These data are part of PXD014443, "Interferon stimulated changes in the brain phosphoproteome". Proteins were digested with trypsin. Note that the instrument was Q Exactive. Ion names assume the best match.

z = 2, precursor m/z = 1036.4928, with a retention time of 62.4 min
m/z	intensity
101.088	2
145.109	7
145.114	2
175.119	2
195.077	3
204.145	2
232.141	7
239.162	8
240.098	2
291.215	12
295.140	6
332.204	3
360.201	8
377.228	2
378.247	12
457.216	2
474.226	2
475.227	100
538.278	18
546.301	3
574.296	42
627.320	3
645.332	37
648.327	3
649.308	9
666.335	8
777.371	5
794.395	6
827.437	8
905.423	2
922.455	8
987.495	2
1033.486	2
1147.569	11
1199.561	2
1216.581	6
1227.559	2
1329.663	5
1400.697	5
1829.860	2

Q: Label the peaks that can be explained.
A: y(1) +K[iTRAQ4plex] 291.22, y(2) +S 378.25, y(3) +C[Carbamidomethyl] 538.28, y(4) +Q 666.34, y(5) +Q 794.40, y(6) +Q 922.46, y(8) +PQ 1147.57, b(1) +[iTRAQ4plex]-S 232.14, b(2) +Q 360.20, b(3) +D 475.23, b(4) +V 574.30, b(5) +A 645.33, y(4)-H2O 648.33, y(4)-NH3 649.31, y(5)-NH3 777.37, y(6)-NH3 905.42, y(7)-NH3 1033.49, y(9)-H3PO4 1216.58, y(10)-H3PO4 1329.66, y(11)-H3PO4 1400.70, b(3)-H2O 457.22, b(5)-H2O 627.32, b(7)-H3PO4 827.44, a(1) 204.15, a(2) 332.20, a(4) 546.30, precursor-H3PO4^2 987.50, intact tag 145.11

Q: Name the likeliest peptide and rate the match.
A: {"[iTRAQ4plex]-SQDVAIS[Phospho]PQQQQC[Carbamidomethyl]SK[iTRAQ4plex]": "99%"}

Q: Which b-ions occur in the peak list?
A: b1, b2, b3, b4 and b5.